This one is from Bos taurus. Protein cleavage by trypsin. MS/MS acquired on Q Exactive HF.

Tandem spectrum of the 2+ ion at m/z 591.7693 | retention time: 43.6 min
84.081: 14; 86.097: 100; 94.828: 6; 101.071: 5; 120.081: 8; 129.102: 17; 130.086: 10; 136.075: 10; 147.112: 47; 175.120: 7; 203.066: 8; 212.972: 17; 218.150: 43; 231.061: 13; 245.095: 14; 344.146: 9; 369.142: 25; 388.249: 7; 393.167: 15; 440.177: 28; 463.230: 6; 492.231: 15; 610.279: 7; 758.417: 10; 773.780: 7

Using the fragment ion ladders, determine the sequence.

A neutral mass of 1181.524 Da follows from the precursor at m/z 591.7693 with charge 2+.

y series, C-terminal residue first, counted from water plus a proton (19.018):
y1 147.112: +128.094 = K
y2 218.150: +71.038 = A
y3 369.142: +150.992 = C(+47.98)
y4 440.177: +71.035 = A
y6 610.279: +170.102 = maybe A + V, or G + L/I; order not shown
Step from the final y ion to the whole peptide (MH+): 572.25 = residues not identified by this step

b ions: N-terminus first, starting mass one proton (1.007):
b2 231.061: +230.054 = maybe D + D
b3 344.146: +113.085 = L/I

Across the two ladders, b 344.146 to the complement of y 610.279: 229.11 = maybe Q + T; order not shown

The steps fix [230.054]L[229.11][170.102]AC(+47.98)AK, where a mass stands for residues that they leave open. L stands for leucine or isoleucine, which have the same mass.

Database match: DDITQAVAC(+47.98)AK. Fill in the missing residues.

The gap of 230.054 is DD, calculated 230.054.
The gap of 229.11 is TQ, calculated 229.106.
The gap of 170.102 is AV, calculated 170.106.
Whole peptide: calculated 1181.523 Da, measured 1181.524.

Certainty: probable
Assigned peaks: 84.081 Imm-K-NH3, 86.097 Imm-L/I, 101.071 Imm-Q, 129.102 y(1)-H2O, 130.086 y(1)-NH3, 147.112 y(1), 203.066 a(2), 218.150 y(2), 231.061 b(2), 344.146 b(3), 369.142 y(3), 440.177 y(4), 610.279 y(6)